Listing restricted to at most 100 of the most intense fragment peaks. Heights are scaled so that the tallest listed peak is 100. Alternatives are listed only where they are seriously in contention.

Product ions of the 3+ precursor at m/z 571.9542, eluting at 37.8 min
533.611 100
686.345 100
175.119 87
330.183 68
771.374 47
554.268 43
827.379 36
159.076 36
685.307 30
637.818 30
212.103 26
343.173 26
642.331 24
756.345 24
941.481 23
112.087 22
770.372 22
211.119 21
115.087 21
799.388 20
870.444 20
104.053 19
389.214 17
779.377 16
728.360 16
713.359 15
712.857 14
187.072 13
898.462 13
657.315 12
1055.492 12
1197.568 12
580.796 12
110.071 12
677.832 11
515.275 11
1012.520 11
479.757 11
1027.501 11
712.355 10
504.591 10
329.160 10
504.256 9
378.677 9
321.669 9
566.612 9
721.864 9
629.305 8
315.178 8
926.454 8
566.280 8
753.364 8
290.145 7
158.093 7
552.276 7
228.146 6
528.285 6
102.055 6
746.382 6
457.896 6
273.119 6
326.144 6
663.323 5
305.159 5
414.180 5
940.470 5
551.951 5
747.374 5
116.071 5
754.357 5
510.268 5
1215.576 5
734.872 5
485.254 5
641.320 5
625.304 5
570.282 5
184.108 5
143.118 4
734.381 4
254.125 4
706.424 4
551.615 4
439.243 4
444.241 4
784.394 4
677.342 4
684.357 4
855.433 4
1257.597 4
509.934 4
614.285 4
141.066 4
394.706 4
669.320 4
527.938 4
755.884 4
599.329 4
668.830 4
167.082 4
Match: DARPNMAAVENRVN[+0.9840]R
Probability correct: 99%
Theoretical neutral mass: 1712.8377 Da
Mass error: +1.8 ppm
Protein's organism: Haloferax volcanii
Annotation:
m/z 533.611: y_14 3+
m/z 686.345: y_12 2+
m/z 175.119: y_1
m/z 330.183: y_5 2+
m/z 771.374: y_6-NH3
m/z 554.268: b_5
m/z 827.379: b_8
m/z 159.076: a_2
m/z 685.307: b_6
m/z 637.818: y_11 2+
m/z 212.103: b_4-NH3 2+
m/z 343.173: b_3
m/z 642.331: y_5-NH3
m/z 756.345: b_7
m/z 941.481: y_8-NH3
m/z 112.087: immonium R-NH3
m/z 770.372: b_14 2+
m/z 799.388: a_8
m/z 870.444: y_7-NH3
m/z 104.053: immonium M
m/z 389.214: y_3
m/z 713.359: b_13 2+ M+1
m/z 712.857: b_13 2+
m/z 187.072: b_2
m/z 898.462: a_9
m/z 657.315: a_6
m/z 1055.492: b_10
m/z 580.796: y_10 2+
m/z 677.832: y_12-NH3 2+
m/z 515.275: y_9 2+
m/z 1012.520: y_9-NH3
m/z 479.757: y_8 2+
m/z 1027.501: a_10
m/z 378.677: b_7 2+
m/z 321.669: y_5-NH3 2+
m/z 566.612: precursor-NH3 3+ M+1
m/z 629.305: y_11-NH3 2+
m/z 315.178: a_3
m/z 926.454: b_9
m/z 566.280: precursor-NH3 3+
m/z 290.145: y_2
m/z 158.093: y_1-NH3
m/z 228.146: int AR
m/z 528.285: y_4-NH3
m/z 102.055: immonium E
m/z 457.896: y_12 3+
m/z 273.119: y_2-NH3
m/z 326.144: b_3-NH3
m/z 663.323: b_12 2+
m/z 414.180: int PNMA
m/z 510.268: y_13 3+ M+1
m/z 439.243: int ARPN
m/z 444.241: y_7 2+
m/z 677.342: y_12-H2O 2+
m/z 1257.597: y_11-NH3
m/z 509.934: y_13 3+
m/z 394.706: y_6 2+
m/z 755.884: y_13-NH3 2+

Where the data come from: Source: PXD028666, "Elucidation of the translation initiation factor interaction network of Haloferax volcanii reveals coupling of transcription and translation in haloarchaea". Sample from Haloferax volcanii. Experimental condition: material: cytoplasmic extract, nickel affinity eluate; extract: His6-tag co-affinity isolation, tryptic digest. Protease for the digest: trypsin. How were the spectra acquired? On LTQ Orbitrap Velos, using HCD.